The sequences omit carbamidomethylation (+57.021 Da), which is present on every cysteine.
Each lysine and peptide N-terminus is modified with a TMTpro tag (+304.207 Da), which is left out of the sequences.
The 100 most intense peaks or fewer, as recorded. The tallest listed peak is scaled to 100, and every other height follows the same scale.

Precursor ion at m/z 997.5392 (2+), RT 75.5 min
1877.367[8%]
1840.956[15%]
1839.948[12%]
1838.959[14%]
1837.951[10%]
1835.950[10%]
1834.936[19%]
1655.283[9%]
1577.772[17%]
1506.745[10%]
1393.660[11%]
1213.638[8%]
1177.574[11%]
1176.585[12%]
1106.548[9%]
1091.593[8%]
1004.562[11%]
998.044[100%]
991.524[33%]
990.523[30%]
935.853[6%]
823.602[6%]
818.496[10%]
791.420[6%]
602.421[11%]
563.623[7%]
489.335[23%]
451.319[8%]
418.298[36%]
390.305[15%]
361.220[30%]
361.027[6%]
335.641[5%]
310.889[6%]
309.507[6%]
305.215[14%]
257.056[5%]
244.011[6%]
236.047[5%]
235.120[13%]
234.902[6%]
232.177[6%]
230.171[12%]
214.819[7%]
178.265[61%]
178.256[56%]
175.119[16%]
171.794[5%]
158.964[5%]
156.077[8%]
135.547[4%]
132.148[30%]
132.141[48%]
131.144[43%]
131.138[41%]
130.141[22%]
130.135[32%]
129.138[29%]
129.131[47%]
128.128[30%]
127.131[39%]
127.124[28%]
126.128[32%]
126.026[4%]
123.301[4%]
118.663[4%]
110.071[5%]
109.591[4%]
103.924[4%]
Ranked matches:
- LALSEADSLVQSDVSR (0.99)
Modified residues: only the fixed ones; Mass error: -0.7 ppm; Cleavages seen: 8 of 15; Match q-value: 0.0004; Protein match: Mitochondrial import inner membrane translocase subunit Tim29 (Timm29, Q8BGX2); Taxon: Mus musculus; Order taken from the database: S4-E5, A6-D7, L9-D13, V14-S15
Identified fragments:
mz,ion
126.128,tag reporter
127.124,tag reporter
127.131,tag reporter
128.128,tag reporter
129.131,tag reporter
129.138,tag reporter
130.135,tag reporter
130.141,tag reporter
131.138,tag reporter
131.144,tag reporter
132.141,tag reporter
132.148,tag reporter
175.119,y1
305.215,tag ion
361.220,y3
390.305,a1
418.298,b1
489.335,b2
602.421,b3
818.496,b5
990.523,y9
991.524,y9 isotope
1004.562,b7
1091.593,b8
1176.585,y11

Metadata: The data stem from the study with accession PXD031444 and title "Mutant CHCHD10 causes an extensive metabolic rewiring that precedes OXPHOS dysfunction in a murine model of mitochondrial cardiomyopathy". Species: Mus musculus. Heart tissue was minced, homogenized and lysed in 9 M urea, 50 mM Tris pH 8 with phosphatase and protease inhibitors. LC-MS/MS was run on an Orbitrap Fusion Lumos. The protease here was trypsin. Mass spectrometer Orbitrap Fusion Lumos, fragmentation HCD.